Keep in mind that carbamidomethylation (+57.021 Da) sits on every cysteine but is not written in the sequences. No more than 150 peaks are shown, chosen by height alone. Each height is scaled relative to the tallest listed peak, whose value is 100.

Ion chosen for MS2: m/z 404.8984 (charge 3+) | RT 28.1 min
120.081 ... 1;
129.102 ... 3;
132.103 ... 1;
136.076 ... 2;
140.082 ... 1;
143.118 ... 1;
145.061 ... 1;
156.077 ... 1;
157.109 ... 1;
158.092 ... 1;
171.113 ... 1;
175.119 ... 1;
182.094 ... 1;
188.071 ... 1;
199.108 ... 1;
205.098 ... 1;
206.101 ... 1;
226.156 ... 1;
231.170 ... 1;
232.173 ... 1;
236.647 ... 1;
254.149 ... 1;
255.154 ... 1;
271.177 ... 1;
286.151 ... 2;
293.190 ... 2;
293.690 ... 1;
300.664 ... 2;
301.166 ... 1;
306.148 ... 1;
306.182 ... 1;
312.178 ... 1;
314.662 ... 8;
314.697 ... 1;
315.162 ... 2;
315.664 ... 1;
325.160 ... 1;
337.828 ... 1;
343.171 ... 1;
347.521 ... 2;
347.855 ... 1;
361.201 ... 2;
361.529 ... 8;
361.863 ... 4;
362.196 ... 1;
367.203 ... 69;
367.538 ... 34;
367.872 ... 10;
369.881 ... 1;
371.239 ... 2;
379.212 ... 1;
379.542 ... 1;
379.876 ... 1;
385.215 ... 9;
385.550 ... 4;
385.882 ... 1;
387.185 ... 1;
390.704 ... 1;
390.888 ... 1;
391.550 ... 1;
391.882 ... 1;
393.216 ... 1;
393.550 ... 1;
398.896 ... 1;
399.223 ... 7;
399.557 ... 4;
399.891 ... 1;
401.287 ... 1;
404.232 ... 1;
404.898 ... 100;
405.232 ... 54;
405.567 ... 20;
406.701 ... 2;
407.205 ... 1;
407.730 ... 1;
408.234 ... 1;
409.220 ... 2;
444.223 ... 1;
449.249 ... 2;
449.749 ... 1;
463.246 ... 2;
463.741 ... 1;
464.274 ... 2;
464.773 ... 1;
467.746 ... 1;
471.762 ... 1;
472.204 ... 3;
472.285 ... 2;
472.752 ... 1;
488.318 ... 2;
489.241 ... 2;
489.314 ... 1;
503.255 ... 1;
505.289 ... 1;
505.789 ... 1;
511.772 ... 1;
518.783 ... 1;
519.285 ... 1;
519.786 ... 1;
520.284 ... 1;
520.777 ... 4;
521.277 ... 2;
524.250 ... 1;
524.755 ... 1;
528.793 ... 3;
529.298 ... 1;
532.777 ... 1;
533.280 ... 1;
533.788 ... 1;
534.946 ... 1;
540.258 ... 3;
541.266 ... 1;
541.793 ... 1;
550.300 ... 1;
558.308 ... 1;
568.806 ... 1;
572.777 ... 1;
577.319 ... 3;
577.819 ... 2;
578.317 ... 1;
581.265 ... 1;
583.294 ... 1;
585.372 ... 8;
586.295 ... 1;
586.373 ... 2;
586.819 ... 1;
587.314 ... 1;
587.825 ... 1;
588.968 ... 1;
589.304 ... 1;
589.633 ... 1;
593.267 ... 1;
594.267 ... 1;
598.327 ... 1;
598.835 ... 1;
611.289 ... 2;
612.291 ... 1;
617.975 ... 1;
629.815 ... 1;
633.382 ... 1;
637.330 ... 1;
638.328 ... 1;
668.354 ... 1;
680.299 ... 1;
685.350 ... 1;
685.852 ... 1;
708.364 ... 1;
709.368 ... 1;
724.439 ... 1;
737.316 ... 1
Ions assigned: y1 +L 132.10; y3 +LR 401.29; y4 +S 488.32; y5 +P 585.37; y5^2 293.19; y6^2 +R 371.24; y8^2 +GE 464.27; y9^2 +E 528.79; b2 +RE 286.15; b3 +G 343.17; b5^2 +ER 314.66; b7^2 +PS 406.70; b8^2 +L 463.25; y2-NH3 271.18; y6-NH3 724.44; y9-NH3^2 520.28; b3-H2O 325.16; b5-NH3 611.29; b5-NH3^2 306.15; precursor-H2O^3 398.90; precursor-NH3^3 399.22; precursor^3 404.90; y5^2 M+1 293.69; b5^2 M+1 315.16; b5^2 M+2 315.66; precursor-NH3^3 M+1 399.56; precursor-NH3^3 M+2 399.89; precursor^3 M+1 405.23; precursor^3 M+2 405.57; b7^2 M+1 407.21; y8^2 M+1 464.77; y9^2 M+1 529.30; y5 M+1 586.37; b5-NH3 M+1 612.29
Peptide call: REGERPSLRL
How sure: very high
Modified residues: none
Molecular formula: C50H89N19O16
Theoretical neutral mass: 1211.6735 Da
Matched intensity: 50%
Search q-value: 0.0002
From protein: Eukaryotic translation initiation factor 3 subunit M (EIF3M, Q7L2H7)

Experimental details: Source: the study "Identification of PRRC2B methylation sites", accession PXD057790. This one is from Homo sapiens. The sample: strain: HEK 293T; extract: chymotrypsin digest. The protease used was chymotrypsin. The peptide ions were fragmented by HCD; the mass spectrometer was Q Exactive.